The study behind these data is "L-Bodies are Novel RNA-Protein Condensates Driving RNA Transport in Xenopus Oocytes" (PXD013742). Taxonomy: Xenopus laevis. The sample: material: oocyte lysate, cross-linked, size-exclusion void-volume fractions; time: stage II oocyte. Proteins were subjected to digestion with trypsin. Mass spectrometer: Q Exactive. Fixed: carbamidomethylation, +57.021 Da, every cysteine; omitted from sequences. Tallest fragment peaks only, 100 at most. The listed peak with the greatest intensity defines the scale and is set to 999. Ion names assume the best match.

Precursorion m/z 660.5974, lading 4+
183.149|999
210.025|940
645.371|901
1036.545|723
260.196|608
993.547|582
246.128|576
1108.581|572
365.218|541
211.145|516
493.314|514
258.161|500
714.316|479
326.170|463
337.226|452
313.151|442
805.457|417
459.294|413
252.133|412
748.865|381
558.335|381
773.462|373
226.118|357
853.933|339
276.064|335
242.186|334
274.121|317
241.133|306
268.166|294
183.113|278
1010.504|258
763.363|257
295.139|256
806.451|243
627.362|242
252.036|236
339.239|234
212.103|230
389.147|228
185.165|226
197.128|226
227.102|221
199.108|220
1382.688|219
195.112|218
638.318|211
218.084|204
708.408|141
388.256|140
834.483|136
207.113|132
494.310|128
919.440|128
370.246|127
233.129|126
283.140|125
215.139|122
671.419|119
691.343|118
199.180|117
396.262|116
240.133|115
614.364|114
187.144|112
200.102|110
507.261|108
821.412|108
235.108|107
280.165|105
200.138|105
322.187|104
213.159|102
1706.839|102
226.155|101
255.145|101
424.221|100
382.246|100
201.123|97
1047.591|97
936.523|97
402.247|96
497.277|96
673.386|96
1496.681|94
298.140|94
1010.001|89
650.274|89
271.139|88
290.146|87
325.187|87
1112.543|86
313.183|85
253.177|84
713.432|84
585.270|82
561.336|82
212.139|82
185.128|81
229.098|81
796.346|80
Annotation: 260.20 y2 | 388.26 y3 | 459.29 y4 | 645.37 y5 | 773.46 y6 | 936.52 y7 | 993.55 y8 | 497.28 y8++ | 1108.58 y9 | 691.34 y11++ | 748.87 y12++ | 1706.84 y14 | 853.93 y14++ | 1010.00 y17++ | 226.12 b3 | 283.14 b4 | 242.19 y2-H2O | 370.25 y3-H2O | 255.15 a4 | 252.13 internal PGP | 268.17 internal GPL | 295.14 internal PTN-H2O | 313.15 internal PTN | 325.19 internal NPL | 326.17 internal PLD | 339.24 internal PLK | 365.22 internal PGPL | 389.15 internal LDC | 396.26 internal GPLK | 493.31 internal PGPLK | 638.32 internal PTNPLD | 714.32 internal PLDCLD
Peptide call: GAPGPLKPTNPLDCLDGYKWAQLK
ID confidence: 99%
Mods: only the fixed ones
Calculated mass: 2638.3577 Da
Mass error: +1.0 ppm
Explained intensity: 42%
Bond coverage: 14 of 23
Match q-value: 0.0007
Measured neutral mass: 2638.360 Da
Stretches of unproven order: G1-P3, P5-K7, P8-N10, P11-L12, C14-L15, L23-K24